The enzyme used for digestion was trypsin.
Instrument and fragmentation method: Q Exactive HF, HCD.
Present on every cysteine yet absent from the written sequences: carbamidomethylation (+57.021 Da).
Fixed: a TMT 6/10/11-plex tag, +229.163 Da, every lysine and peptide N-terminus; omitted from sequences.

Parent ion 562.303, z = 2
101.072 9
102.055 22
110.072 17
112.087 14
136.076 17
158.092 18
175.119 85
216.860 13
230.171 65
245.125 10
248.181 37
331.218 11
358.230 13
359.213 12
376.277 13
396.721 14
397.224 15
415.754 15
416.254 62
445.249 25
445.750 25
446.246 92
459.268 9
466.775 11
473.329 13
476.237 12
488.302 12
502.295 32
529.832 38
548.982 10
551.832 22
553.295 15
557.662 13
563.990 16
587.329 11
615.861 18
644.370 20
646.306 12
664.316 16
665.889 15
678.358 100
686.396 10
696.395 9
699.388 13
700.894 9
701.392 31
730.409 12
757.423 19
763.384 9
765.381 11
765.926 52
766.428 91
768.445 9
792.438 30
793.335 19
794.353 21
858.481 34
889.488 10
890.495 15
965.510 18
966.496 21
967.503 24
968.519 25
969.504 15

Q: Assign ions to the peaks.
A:
mz,ion
175.119,y1
678.358,y6
331.218,b1
446.246,b2
699.388,b5
158.092,y1-NH3
245.125,y2-NH3
553.295,prec-H2O^2
112.087,imm. R-NH3
136.076,imm. Y
230.171,intact tag

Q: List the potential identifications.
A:
1. TDPVGYSR, probability 95%

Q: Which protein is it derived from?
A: Chemerin-like receptor 1 (Cmklr1, O35786), residues 208 to 215.

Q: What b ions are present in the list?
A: b1, b2 and b5.

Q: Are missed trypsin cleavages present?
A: No, none.